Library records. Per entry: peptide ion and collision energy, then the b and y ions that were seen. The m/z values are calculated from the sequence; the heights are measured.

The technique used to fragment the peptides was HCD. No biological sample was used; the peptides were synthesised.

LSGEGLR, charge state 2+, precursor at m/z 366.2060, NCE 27
175.119 8 y1
201.123 14 b2
237.637 1 y4++
258.145 1 b3
288.203 1 y2
309.664 1 y6++
345.224 15 y3
387.187 1 b4
444.209 1 b5
474.267 5 y4
531.289 71 y5
618.321 100 y6

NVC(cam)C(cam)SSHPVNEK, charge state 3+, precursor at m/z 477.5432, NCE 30
147.113 12 y1
214.119 14 b2
276.155 6 y2
293.663 10 y5++
362.193 3 y6++
374.149 2 b3
390.198 14 y3
405.709 5 y7++
449.225 7 y8++
471.681 1 b8++
489.267 4 y4
529.240 33 y9++
586.320 65 y5
609.255 100 y10++
658.790 7 y11++
723.378 8 y6
810.410 7 y7
897.442 16 y8
942.356 4 b8
1057.473 4 y9

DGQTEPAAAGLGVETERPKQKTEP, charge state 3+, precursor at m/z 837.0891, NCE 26
173.056 3 b2
301.114 9 b3
402.162 5 b4
531.205 7 b5
749.897 2 y13++
834.949 5 y15++
870.468 6 y16++
905.987 5 y17++
941.505 3 y18++
990.031 100 y19++
1054.553 10 y20++
1105.077 17 y21++

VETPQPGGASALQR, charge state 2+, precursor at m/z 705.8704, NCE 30
175.119 3 y1
229.118 17 b2
303.178 1 y2
330.166 7 b3
416.262 1 y3
427.219 1 b4
428.735 11 y9++
487.299 1 y4
492.765 2 y10++
541.291 27 y11++
555.277 4 b5
574.331 3 y5
591.815 18 y12++
645.368 1 y6
702.389 3 y7
759.411 5 y8
856.464 100 y9
984.522 5 y10
1081.575 19 y11
1182.623 3 y12

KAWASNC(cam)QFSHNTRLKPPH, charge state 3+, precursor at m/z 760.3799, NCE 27
156.077 40 y1
200.139 15 b2
253.130 16 y2
350.182 100 y3
386.219 6 b3
457.256 12 b4
550.310 3 y9++
593.826 6 y10++
667.360 4 y11++
731.389 5 y12++
811.404 7 y13++
844.889 5 b14++
868.426 13 y14++
901.431 8 b15++
911.942 31 y15++
946.420 4 b8
947.460 47 y16++
965.479 87 b16++
1014.005 7 b17++
1040.500 50 y17++
1062.531 4 b18++
1076.019 40 y18++

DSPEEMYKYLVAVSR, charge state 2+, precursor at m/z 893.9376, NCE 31
175.119 10 y1
262.151 8 y2
361.219 6 y3
429.162 6 b4
432.257 19 y4
531.325 11 y5
558.204 15 b5
615.339 4 y10++
644.409 20 y6
679.860 15 y11++
689.245 9 b6
744.382 5 y12++
792.908 100 y13++
807.472 52 y7
836.424 39 y14++
852.308 6 b7
935.567 38 y8
1098.631 39 y9
1143.466 3 b9
1229.671 27 y10
1256.550 3 b10
1355.619 2 b11
1358.714 12 y11
1487.756 6 y12
1584.809 2 y13

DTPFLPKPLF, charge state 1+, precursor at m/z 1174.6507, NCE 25
279.170 1 y2
314.135 2 b3
376.223 35 y3
461.203 21 b4
504.318 2 y4
574.287 26 b5
601.371 100 y5
671.340 4 b6
714.455 10 y6
799.435 3 b7
861.523 1 y7
896.488 2 b8
958.576 23 y8
1009.572 9 b9
1059.624 20 y9

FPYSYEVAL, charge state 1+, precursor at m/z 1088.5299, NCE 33
132.102 2 y1
203.139 8 y2
245.128 99 b2
302.207 4 y3
408.192 54 b3
495.224 80 b4
658.287 23 b5
787.330 100 b6
886.398 21 b7
957.435 8 b8

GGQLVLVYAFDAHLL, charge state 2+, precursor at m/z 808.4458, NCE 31
115.050 9 b2
132.102 6 y1
243.109 100 b3
245.186 3 y2
356.193 76 b4
382.245 46 y3
453.282 20 y4
455.261 48 b5
568.345 25 b6
667.414 8 b7
715.377 17 y6
742.898 2 b14++
751.424 1 y13++
779.935 1 y14++
786.414 20 y7
830.477 2 b8
901.514 1 b9
949.478 42 y8
1048.546 29 y9
1161.630 44 y10
1260.699 16 y11
1373.783 4 y12

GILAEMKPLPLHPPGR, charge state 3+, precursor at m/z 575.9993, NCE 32
165.100 1 y3++
171.113 16 b2
175.119 2 y1
213.627 10 y4++
232.140 1 y2
282.156 14 y5++
284.197 20 b3
329.193 9 y3
355.234 4 b4
387.224 19 y7++
420.736 1 b8++
426.246 100 y4
443.767 2 y8++
477.278 1 b9++
484.277 4 b5
492.293 16 y9++
525.804 1 b10++
556.340 14 y10++
563.305 15 y5
615.317 3 b6
621.861 10 y11++
650.876 2 b12++
676.389 4 y6
686.382 10 y12++
721.900 20 y13++
743.412 1 b7
773.442 20 y7
778.443 13 y14++
840.465 1 b8
886.526 2 y8
953.549 5 b9
983.578 36 y9
1050.602 1 b10
1111.673 1 y10
1163.686 8 b11
1242.714 1 y11
1300.745 1 b12

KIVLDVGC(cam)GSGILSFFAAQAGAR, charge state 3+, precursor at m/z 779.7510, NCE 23
175.119 14 y1
242.186 3 b2
246.156 11 y2
303.178 28 y3
341.255 5 b3
374.215 23 y4
396.212 12 y8++
454.339 6 b4
469.746 11 y9++
502.273 34 y5
513.262 8 y10++
543.784 7 b11++
569.366 7 b5
569.804 13 y11++
573.310 66 y6
600.326 29 b12++
644.347 76 y7
656.868 28 b13++
668.434 11 b6
700.384 26 b14++
773.919 12 b15++
791.416 100 y8
835.409 5 y17++
847.453 27 b16++
882.971 17 b17++
918.490 11 b18++
938.484 38 y9
982.519 9 b19++
1018.038 11 b20++
1025.516 59 y10
1086.561 21 b11
1138.600 26 y11
1199.645 28 b12
1312.729 11 b13

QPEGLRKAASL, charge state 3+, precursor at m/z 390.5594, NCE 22
132.102 15 y1
219.134 5 y2
290.171 1 y3
323.206 4 y6++
341.188 3 b6++
379.748 3 y7++
408.259 100 y8++
472.780 34 y9++
519.788 16 b10++
521.306 14 y10++

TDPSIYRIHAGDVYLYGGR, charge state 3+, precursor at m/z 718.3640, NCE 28
175.119 5 y1
217.082 25 b2
289.162 6 y3
401.167 2 b4
452.225 19 y4
542.283 11 b9++
565.309 20 y5
577.801 8 b10++
604.296 8 y11++
606.312 9 b11++
660.838 3 y12++
663.826 14 b12++
713.360 20 b13++
728.373 28 y6
738.889 7 y13++
794.891 6 b14++
820.421 28 y14++
827.441 14 y7
833.415 3 b7
851.433 3 b15++
876.963 15 y15++
920.479 35 y16++
942.468 5 y8
946.499 4 b8
969.005 100 y17++
999.489 16 y9
1070.526 14 y10
1083.558 2 b9